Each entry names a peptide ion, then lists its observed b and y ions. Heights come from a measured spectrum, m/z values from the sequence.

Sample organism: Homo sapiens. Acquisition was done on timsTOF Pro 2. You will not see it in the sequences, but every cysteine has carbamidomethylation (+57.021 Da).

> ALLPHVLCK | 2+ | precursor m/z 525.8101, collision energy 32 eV
- 656.355(1000) y5
- 307.143(859) y2
- 866.492(717) y7
- 744.477(603) b7
- 519.296(473) y4
- 753.408(391) y6
- 979.576(348) y8
- 420.228(293) y3

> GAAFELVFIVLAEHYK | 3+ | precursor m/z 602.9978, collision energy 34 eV
- 859.467(1000) y7
- 730.911(593) y12^2+
- 486.779(564) y8^2+
- 647.315(529) y5
- 972.551(523) y8
- 804.445(488) y13^2+
- 560.313(471) y9^2+
- 1119.620(453) y9
- 688.366(442) b7
- 476.214(395) b5
- 760.399(343) y6
- 447.235(337) y3
- 948.519(320) b9
- 1218.688(297) y10
- 609.848(262) y10^2+
- 576.278(250) y4
- 347.171(169) b4
- 589.298(163) b6
- 288.642(52) y4^2+

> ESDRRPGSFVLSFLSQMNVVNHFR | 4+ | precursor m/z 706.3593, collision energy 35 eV
- 566.281(1000) b10^2+
- 739.873(932) b13^2+
- 903.960(831) b16^2+
- 1016.509(763) y8
- 622.823(754) b11^2+
- 459.246(737) y3
- 666.339(737) b12^2+
- 741.364(737) b6
- 839.931(737) b15^2+
- 616.304(729) y10^2+
- 969.481(729) b17^2+
- 796.415(678) b14^2+
- 1076.036(602) b19^2+
- 771.426(568) y6
- 846.438(568) y14^2+
- 573.289(483) y4
- 672.358(466) y5
- 1026.502(424) b18^2+
- 885.469(365) y7
- 746.380(85) y12^2+

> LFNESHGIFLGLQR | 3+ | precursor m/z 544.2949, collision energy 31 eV
- 903.541(1000) y8
- 1045.510(720) b9
- 685.862(677) y12^2+
- 520.804(572) y9^2+
- 846.520(475) y7
- 759.397(408) y13^2+
- 564.320(405) y10^2+
- 367.221(370) y6^2+
- 473.283(366) y4
- 303.178(327) y2
- 898.442(307) b8
- 504.245(276) b4
- 1040.600(257) y9
- 733.436(230) y6
- 785.358(222) b7
- 1256.675(218) y11
- 586.367(191) y5
- 1127.632(152) y10